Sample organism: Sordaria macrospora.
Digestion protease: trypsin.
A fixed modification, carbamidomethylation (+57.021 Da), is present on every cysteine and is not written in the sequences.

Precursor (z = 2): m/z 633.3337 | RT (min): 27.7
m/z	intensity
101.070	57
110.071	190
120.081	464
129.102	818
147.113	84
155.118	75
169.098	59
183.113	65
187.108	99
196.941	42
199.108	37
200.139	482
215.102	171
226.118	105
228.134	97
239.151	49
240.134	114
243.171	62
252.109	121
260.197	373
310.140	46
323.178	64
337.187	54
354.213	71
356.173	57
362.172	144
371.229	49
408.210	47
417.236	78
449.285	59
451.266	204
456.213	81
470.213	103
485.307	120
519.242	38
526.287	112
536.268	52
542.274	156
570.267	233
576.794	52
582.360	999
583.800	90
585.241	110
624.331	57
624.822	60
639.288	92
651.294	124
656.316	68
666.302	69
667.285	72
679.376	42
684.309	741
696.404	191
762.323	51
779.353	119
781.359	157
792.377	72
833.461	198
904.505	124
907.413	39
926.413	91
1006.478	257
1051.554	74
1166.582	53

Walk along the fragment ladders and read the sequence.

The precursor is at m/z 633.3337, its charge is 2+, and its neutral mass is 1264.653 Da.

y fragments, read from the C-terminus, starting with one water and one proton (19.018):
y2 260.197: +241.179 = perhaps K + L/I (order unknown)
y4 485.307: +225.110 = perhaps P + Q (order unknown)
y5 582.360: +97.053 = P
y6 696.404: +114.044 = N
y7 833.461: +137.057 = H
y8 904.505: +71.044 = A
y10 1166.582: +262.077 = perhaps D + F, or D + M(+15.99), or M + M (order unknown)
Delta mass, final y ion to intact peptide (MH+): 99.08 = V

b series, N-terminal end first, starting from the mass of a proton (1.007):
b2 215.102: +214.095 = perhaps D + V (order unknown)
b3 362.172: +147.070 = F
b5 570.267: +208.095 = perhaps A + H (order unknown)
b6 684.309: +114.042 = N
b7 781.359: +97.050 = P
b9 1006.478: +225.119 = perhaps P + Q (order unknown)
Step from the final b ion to the whole peptide (MH+ - H2O): 241.17 = perhaps K + L/I (order unknown)

From b 215.102, y 1166.582 and the neutral mass: 115.02 = D

Putting the steps together: VDFAHNP{225.119}{241.179}. This is not a full sequence.

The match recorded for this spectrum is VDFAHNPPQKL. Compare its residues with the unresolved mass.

PQ accounts for the 225.119 gap (calc. 225.111).
KL accounts for the 241.179 gap (calc. 241.179).
Peptide mass: 1264.656 Da (calculated).

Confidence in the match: high, 99%
Fragment annotation: {"imm Q": 101.070, "imm H": 110.071, "imm F": 120.081, "a2": 187.108, "b2": 215.102, "int PQ": 226.118, "y2-NH3": 243.171, "int HN": 252.109, "y2": 260.197, "int PQK": 354.213, "int FAH": 356.173, "b3": 362.172, "y3-NH3": 371.229, "y7^2+": 417.236, "int PPQK": 451.266, "int FAHN": 470.213, "y4": 485.307, "y9^2+": 526.287, "a5": 542.274, "b5": 570.267, "y5": 582.360, "y10^2+": 583.800, "p-H2O^2+": 624.331, "p-NH3^2+": 624.822, "a6": 656.316, "b6-H2O": 666.302, "b6-NH3": 667.285, "y6-NH3": 679.376, "b6": 684.309, "y6": 696.404, "b7": 781.359, "y7": 833.461, "y8": 904.505, "b9": 1006.478, "y10": 1166.582}